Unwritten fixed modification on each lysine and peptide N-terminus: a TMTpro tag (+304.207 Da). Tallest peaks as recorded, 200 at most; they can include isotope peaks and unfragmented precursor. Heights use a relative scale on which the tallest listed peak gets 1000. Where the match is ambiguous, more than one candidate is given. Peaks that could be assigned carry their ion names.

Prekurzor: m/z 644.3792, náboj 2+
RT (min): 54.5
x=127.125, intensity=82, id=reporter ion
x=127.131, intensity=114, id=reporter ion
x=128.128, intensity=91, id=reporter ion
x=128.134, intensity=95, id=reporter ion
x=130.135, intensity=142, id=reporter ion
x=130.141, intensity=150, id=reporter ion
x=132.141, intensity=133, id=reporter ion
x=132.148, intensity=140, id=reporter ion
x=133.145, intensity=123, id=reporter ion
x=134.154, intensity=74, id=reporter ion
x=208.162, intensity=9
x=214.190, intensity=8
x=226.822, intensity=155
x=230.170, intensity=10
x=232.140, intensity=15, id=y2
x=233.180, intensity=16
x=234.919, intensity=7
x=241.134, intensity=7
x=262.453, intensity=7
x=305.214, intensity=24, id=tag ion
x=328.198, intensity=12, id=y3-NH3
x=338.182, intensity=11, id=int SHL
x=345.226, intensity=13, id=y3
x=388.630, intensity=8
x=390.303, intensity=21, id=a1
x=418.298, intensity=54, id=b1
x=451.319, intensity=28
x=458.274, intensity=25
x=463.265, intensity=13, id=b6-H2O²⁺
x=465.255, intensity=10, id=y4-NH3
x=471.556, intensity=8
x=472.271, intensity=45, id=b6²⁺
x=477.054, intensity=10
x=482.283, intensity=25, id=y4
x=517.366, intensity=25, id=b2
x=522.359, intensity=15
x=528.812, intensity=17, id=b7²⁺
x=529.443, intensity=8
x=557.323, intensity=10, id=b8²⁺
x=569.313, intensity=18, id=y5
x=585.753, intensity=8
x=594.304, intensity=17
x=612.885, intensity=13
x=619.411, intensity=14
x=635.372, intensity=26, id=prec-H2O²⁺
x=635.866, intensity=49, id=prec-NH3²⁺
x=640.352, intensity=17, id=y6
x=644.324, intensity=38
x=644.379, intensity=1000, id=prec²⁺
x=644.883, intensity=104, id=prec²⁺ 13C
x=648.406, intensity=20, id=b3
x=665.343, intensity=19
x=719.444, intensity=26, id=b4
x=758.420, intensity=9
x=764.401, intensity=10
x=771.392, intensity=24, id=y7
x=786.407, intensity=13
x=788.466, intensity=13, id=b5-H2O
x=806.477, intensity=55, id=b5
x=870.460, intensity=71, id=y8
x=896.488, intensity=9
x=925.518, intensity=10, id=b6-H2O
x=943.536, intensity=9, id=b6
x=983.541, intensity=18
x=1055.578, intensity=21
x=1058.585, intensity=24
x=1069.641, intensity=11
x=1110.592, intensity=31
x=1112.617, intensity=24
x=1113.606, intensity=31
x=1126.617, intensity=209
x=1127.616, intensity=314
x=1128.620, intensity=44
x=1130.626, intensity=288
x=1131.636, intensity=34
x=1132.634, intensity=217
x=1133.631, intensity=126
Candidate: LVMASHLGR, 50%; IVMASHLGR, 50%
Mass alone cannot separate the I and L versions.

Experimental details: The digestion used trypsin. The instrument in this experiment was Orbitrap Fusion Lumos.